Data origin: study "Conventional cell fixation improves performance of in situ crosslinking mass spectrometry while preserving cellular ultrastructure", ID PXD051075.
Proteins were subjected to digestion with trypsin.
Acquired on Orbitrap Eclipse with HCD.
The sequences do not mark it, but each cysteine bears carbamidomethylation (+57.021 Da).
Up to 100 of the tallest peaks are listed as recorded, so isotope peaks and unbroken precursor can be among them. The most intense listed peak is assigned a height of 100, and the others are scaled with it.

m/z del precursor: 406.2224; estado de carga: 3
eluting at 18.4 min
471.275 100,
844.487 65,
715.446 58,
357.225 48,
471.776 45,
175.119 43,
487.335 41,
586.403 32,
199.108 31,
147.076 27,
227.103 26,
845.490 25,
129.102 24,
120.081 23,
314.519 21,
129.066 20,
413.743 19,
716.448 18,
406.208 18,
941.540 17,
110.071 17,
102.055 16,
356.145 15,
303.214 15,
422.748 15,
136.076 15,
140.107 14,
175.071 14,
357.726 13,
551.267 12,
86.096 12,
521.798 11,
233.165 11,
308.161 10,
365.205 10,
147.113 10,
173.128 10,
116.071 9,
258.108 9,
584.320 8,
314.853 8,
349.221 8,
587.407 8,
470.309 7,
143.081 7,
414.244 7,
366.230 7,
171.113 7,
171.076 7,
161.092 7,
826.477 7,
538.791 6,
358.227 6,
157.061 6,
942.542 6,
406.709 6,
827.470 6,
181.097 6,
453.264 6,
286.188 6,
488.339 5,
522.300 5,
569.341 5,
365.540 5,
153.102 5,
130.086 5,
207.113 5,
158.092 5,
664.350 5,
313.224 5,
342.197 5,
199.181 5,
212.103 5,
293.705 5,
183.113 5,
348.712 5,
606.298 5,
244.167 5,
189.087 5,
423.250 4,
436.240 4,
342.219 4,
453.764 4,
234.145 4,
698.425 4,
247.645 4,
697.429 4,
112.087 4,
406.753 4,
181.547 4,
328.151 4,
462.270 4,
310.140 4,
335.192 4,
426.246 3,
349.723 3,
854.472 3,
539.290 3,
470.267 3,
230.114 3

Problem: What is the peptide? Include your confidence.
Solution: SSTPEEVK[Propionyl]KR
Estimated probability: 0.90
Lower-ranked matches: none

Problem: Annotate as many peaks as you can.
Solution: y1+ at 175.119, y2+ at 303.214, y3+ at 487.335, y4+ at 586.403, y4++ at 293.705, y5+ at 715.446, y6+ at 844.487, y6++ at 422.748, y7+ at 941.540, y7++ at 471.275, y7+++ at 314.519, y8++ at 521.798, b2+ at 175.071, y1-NH3+ at 158.092, y2-NH3+ at 286.188, y3-NH3+ at 470.309, y5-H2O+ at 697.429, y5-NH3+ at 698.425, y5-H2O++ at 349.221, y6-H2O+ at 826.477, y6-NH3+ at 827.470, y6-H2O++ at 413.743, y7-H2O++ at 462.270, b2-H2O+ at 157.061, b3-H2O+ at 258.108, a2+ at 147.076, internal ST-CO at 161.092, internal ST-H2O at 171.076, internal TP-CO at 171.113, internal TP-H2O at 181.097, internal ST at 189.087, internal TP at 199.108, internal PE at 227.103, internal TPE-H2O at 310.140, internal K[Propionyl]K at 313.224, internal TPE at 328.151, internal PEE at 356.145, E immonium at 102.055, R-NH3 immonium at 112.087, y7+++ isotope at 314.853, y5-H2O++ isotope at 349.723, y6-H2O++ isotope at 414.244, y6++ isotope at 423.250, y7++ isotope at 471.776, y3+ isotope at 488.339, y8++ isotope at 522.300, y4+ isotope at 587.407, y5+ isotope at 716.448, y6+ isotope at 845.490, y7+ isotope at 942.542